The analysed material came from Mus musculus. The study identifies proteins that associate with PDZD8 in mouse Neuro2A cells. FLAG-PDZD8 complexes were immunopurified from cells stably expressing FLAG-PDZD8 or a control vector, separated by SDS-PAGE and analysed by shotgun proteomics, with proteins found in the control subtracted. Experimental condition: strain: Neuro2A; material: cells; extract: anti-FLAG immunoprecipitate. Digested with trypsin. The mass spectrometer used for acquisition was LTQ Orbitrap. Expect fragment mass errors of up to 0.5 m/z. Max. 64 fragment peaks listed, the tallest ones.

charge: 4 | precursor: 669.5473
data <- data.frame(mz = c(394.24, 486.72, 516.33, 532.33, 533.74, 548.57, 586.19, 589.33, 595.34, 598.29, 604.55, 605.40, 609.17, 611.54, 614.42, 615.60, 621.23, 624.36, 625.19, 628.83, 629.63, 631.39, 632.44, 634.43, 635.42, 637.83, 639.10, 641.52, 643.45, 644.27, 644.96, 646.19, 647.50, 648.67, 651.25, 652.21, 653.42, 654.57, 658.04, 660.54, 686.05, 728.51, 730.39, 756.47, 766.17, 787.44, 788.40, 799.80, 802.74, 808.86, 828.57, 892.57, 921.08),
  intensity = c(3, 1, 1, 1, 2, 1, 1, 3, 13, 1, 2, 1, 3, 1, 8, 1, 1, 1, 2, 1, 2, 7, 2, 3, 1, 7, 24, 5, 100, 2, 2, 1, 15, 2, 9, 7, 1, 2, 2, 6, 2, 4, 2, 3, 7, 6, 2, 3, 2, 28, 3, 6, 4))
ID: (cam)-HFGAEYKDMDSDYSGQGVDQLQK
Reliability: doubtful
Measured neutral mass: 2674.160 Da
Peak assignments: 631.39 [y5], 632.44 [y5+i], 639.10 [y17^3], 643.45 [b17-H2O^3], 730.39 [y6], 787.44 [y7], 788.40 [y7+i], 808.86 [b13^2]